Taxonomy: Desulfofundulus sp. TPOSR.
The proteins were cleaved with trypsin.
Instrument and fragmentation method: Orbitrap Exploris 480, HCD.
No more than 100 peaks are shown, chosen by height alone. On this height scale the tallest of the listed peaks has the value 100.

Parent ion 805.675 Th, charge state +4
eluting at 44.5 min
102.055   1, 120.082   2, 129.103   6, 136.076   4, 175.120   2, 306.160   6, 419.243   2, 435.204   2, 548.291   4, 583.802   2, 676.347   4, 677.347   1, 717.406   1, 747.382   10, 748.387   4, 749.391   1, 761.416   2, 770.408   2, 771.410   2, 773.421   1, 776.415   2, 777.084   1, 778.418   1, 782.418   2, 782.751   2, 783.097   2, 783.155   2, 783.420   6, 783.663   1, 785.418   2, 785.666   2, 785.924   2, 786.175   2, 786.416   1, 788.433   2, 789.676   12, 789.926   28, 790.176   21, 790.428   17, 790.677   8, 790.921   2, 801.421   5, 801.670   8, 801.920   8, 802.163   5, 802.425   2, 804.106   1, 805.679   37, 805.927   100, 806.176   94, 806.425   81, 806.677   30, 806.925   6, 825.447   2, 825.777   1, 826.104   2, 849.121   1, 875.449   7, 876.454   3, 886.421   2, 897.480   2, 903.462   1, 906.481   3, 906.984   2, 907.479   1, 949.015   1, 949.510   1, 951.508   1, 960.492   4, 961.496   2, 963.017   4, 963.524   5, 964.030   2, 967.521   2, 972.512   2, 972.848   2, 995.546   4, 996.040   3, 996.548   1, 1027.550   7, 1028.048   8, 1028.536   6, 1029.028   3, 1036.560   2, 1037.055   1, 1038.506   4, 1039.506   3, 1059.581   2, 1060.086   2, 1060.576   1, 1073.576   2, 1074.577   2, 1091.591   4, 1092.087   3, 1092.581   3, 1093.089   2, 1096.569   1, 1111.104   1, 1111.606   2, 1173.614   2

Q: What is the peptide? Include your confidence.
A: M[Oxidation]NLRPEEISSIIRQQIEKYQAQIEMR - 99%

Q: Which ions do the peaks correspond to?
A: 102.06: immonium E; 136.08: immonium Y; 175.12: y1; 306.16: y2; 435.20: y3; 548.29: y4; 583.80: y9++; 676.35: y5; 677.35: y5 M+1; 747.38: y6; 748.39: y6 M+1; 749.39: y6 M+2; 778.42: b13++; 782.42: b19+++; 782.75: b19+++ M+1; 789.68: precursor-CH4SO++++; 789.93: precursor-CH4SO++++ M+1; 790.18: precursor-CH4SO++++ M+2; 790.43: precursor-CH4SO++++ M+3; 801.42: precursor-NH3++++; 801.67: precursor-NH3++++ M+1; 801.92: precursor-NH3++++ M+2; 802.16: precursor-NH3++++ M+3; 805.68: precursor++++; 805.93: precursor++++ M+1; 806.18: precursor++++ M+2; 806.43: precursor++++ M+3; 875.45: y7; 876.45: y7 M+1; 886.42: b7; 897.48: b15-H2O++; 906.48: b15++; 906.98: b15++ M+1; 907.48: b15++ M+2; 963.02: b16++; 963.52: b16++ M+1; 964.03: b16++ M+2; 967.52: y15++; 1027.55: b17++; 1028.05: b17++ M+1; 1038.51: y8; 1039.51: y8 M+1; 1091.59: b18++; 1092.09: b18++ M+1; 1092.58: b18++ M+2; 1093.09: b18++ M+3; 1111.10: y18++; 1111.61: y18++ M+1

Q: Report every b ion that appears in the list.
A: b7, b13, b15, b16, b17, b18 and b19.

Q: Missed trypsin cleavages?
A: Count: 2. Location: after R13 and K18.

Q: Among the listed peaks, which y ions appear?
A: y1, y2, y3, y4, y5, y6, y7, y8, y9, y15 and y18.